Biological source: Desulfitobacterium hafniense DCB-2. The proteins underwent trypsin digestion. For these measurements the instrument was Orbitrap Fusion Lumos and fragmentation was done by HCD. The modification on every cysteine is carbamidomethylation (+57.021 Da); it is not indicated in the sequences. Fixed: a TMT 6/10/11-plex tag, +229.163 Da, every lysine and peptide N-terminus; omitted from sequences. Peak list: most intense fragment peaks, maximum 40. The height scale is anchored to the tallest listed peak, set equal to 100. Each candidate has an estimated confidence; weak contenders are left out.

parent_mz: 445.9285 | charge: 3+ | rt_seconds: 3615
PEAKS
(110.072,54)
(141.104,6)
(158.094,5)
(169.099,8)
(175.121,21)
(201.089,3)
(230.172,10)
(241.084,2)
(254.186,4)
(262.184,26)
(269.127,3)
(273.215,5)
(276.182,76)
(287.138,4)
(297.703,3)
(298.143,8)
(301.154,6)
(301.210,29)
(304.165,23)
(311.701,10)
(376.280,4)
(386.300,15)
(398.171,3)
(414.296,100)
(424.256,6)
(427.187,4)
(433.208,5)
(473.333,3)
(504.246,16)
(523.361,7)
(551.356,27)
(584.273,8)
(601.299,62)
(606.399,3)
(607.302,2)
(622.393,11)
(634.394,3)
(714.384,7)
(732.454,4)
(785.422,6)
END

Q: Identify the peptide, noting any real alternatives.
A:
- AIHALPAEER (confidence 99%)

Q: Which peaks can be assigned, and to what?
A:
414.296 b(2)
276.182 b(3)^2
601.299 y(5)
110.072 H immonium
301.210 b(1)
551.356 b(3)
304.165 y(2)
175.121 y(1)
504.246 y(4)
386.300 a(2)
622.393 b(4)
230.172 whole tag
311.701 b(4)^2
584.273 y(5)-17
298.143 internal-PAE
169.099 internal-PA
523.361 a(3)
714.384 y(6)
141.104 internal-PA-28
301.154 y(5)^2
785.422 y(7)
158.094 y(1)-17
273.215 a(1)
433.208 y(3)
427.187 internal-PAEE
287.138 y(2)-17
201.089 internal-AE

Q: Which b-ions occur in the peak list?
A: b1, b2, b3 and b4.

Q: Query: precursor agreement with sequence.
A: The deviation from the calculated m/z of 445.9243 is +9.5 ppm.

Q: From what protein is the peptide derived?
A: RNA polymerase sigma factor (Dhaf_0911, B8FY87), residues 130 to 139.